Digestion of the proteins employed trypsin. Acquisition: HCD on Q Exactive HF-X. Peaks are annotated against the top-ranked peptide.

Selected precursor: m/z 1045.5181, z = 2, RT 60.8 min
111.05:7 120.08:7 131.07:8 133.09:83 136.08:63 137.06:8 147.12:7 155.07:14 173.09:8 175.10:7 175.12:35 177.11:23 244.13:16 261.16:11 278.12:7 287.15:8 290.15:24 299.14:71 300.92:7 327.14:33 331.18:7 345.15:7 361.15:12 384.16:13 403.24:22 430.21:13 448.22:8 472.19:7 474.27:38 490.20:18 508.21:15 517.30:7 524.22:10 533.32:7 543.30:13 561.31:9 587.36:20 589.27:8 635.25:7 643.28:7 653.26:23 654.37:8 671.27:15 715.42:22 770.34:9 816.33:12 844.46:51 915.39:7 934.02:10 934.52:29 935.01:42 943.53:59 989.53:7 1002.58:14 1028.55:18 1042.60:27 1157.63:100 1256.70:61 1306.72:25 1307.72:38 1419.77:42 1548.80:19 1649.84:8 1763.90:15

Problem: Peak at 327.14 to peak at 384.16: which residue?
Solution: The gap amounts to 57.02; the matching residue is glycine (G) at residue mass 57.02.

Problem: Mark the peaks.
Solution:
175.12 y1
290.15 y2
403.24 y3
474.27 y4
587.36 y5
715.42 y6
844.46 y7
943.53 y8
1042.60 y9
1157.63 y10
1256.70 y11
1419.77 y12
1548.80 y13
1763.90 y16
327.14 b2
384.16 b3
671.27 b6
524.22 b5-H2O
653.26 b6-H2O
816.33 b7-H2O
299.14 a2
643.28 a6
278.12 YGG internal
345.15 GGTE internal
136.08 immonium Y

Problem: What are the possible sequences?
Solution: YYGGTEYVDVVEQLAIDR
Confidence in the match: 99%

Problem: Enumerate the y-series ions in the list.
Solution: y1, y2, y3, y4, y5, y6, y7, y8, y9, y10, y11, y12, y13 and y16.